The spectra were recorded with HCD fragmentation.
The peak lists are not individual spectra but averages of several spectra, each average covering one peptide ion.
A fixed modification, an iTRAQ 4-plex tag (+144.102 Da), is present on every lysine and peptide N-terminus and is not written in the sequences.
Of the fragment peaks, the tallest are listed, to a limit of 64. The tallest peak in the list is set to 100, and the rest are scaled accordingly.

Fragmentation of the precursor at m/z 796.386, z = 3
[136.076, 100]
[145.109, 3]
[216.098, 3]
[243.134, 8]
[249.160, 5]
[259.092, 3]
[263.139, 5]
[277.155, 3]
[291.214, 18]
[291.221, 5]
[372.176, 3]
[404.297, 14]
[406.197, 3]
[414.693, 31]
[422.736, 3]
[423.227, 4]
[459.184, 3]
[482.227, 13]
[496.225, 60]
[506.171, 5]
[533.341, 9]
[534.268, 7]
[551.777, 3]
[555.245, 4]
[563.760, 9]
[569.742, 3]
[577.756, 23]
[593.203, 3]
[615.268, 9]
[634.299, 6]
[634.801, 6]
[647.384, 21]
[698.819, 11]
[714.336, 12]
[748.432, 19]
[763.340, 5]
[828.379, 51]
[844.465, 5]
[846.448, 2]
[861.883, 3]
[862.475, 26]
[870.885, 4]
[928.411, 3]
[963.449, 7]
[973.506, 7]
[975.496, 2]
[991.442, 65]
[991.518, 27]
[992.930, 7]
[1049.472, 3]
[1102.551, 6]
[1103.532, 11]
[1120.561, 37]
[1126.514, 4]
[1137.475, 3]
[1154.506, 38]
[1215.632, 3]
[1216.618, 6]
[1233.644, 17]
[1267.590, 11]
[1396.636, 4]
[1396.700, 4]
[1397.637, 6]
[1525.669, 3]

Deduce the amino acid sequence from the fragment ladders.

The neutral mass calculated from the precursor m/z 796.386 and charge 3+ is 2386.136 Da.

y series from the C-terminal end, starting value H2O + H+ (19.018):
y1 291.214: +272.196 = K(+144.10)
y2 404.297: +113.083 = L/I
y3 533.341: +129.044 = E
y4 647.384: +114.043 = N
y5 748.432: +101.048 = T
y6 862.475: +114.043 = N
y7 991.518: +129.043 = E
y8 1120.561: +129.043 = E
y9 1233.644: +113.083 = L/I
y10 1396.700: +163.056 = Y
Delta mass, final y ion to intact peptide (MH+): 990.44 = an unread stretch

b fragments, read from the N-terminus, starting with one proton (1.007):
b(n) 615.268: +614.261 = an unread stretch
b(n) 714.336: +99.068 = V
b(n) 828.379: +114.043 = N
b(n) 991.442: +163.063 = Y
b(n) 1154.506: +163.064 = Y
b(n) 1267.590: +113.084 = L/I
b(n) 1396.636: +129.046 = E
b(n) 1525.669: +129.033 = E

Reading, N- to C-terminus: [614.261 Da]VNYYLEENTNELK (unresolved stretches are given as masses). Leu and Ile weigh the same, so both are written L.

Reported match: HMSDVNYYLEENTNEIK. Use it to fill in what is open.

614.261 = [iTRAQ4plex]-HMSD (calculated 614.260)
The whole peptide comes to 2386.135 Da, against 2386.136 measured.

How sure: 0.99
Fragment assignments:
| m/z | ion |
|---|---|
| 136.076 | immonium Y |
| 145.109 | cleaved tag |
| 216.098 | int NT |
| 243.134 | int LE |
| 249.160 | int YL-CO |
| 259.092 | int EE |
| 277.155 | int YL |
| 291.214 | y(1) |
| 372.176 | int LEE |
| 404.297 | y(2) |
| 406.197 | int YLE |
| 414.693 | b(6)(2+) |
| 422.736 | y(6)-H2O(2+) |
| 423.227 | y(6)-NH3(2+) |
| 459.184 | int ENTN |
| 482.227 | b(3)-H2O |
| 496.225 | b(7)(2+) |
| 533.341 | y(3) |
| 551.777 | y(8)-H2O(2+) |
| 577.756 | b(8)(2+) |
| 615.268 | b(4) |
| 634.299 | b(9)(2+) |
| 634.801 | b(9)(2+) 13C |
| 647.384 | y(4) |
| 698.819 | b(10)(2+) |
| 714.336 | b(5) |
| 748.432 | y(5) |
| 763.340 | b(11)(2+) |
| 828.379 | b(6) |
| 844.465 | y(6)-H2O |
| 861.883 | b(13)-H2O(2+) |
| 862.475 | y(6) |
| 870.885 | b(13)(2+) |
| 963.449 | a(7) |
| 973.506 | y(7)-H2O |
| 991.442 | b(7) |
| 991.518 | y(7) |
| 1102.551 | y(8)-H2O |
| 1103.532 | y(8)-NH3 |
| 1120.561 | y(8) |
| 1126.514 | a(8) |
| 1137.475 | b(8)-NH3 |
| 1154.506 | b(8) |
| 1215.632 | y(9)-H2O |
| 1216.618 | y(9)-NH3 |
| 1233.644 | y(9) |
| 1267.590 | b(9) |
| 1396.636 | b(10) |
| 1396.700 | y(10) |
| 1397.637 | b(10) 13C |
| 1525.669 | b(11) |